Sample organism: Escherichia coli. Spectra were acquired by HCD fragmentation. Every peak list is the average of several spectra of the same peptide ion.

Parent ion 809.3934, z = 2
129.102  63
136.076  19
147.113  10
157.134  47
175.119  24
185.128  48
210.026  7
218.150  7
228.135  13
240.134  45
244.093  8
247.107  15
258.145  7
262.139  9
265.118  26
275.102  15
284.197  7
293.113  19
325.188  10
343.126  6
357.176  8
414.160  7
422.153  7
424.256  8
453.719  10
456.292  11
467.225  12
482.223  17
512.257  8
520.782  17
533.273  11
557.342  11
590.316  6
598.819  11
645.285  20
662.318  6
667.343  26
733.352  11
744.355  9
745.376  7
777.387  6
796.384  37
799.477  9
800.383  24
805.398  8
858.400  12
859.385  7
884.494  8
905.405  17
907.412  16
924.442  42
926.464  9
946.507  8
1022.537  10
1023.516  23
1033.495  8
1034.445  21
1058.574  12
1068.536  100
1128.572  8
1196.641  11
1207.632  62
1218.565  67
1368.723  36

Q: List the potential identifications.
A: EYEKPLNVYGYS(fo)K
Chance of being right: 99%
Not ruled out: none close

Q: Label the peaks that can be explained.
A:
y_1-H2O 129.102
Y immonium 136.076
y_1 147.113
y_2 262.139
a_2 265.118
b_2-H2O 275.102
b_2 293.113
int PLN 325.188
b_3 422.153
int PLNV 424.256
y_4 482.223
y_10++ 598.819
y_5 645.285
y_6 744.355
precursor-H2O++ 800.383
y_7 858.400
y_9 1068.536
y_10 1196.641

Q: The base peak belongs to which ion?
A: m/z 1068.536 is assigned as y_9, that is, the last 9 residues (PLNVYGYSK), charge 1+.

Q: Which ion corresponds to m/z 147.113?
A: The signal at m/z 147.113 is annotated y_1: the last residue (K), charge 1+.

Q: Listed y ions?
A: y1, y2, y4, y5, y6, y7, y9 and y10.

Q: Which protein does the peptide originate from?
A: ADP-L-glycero-D-manno-heptose-6-epimerase (hldD, P67910), residues 132 to 144.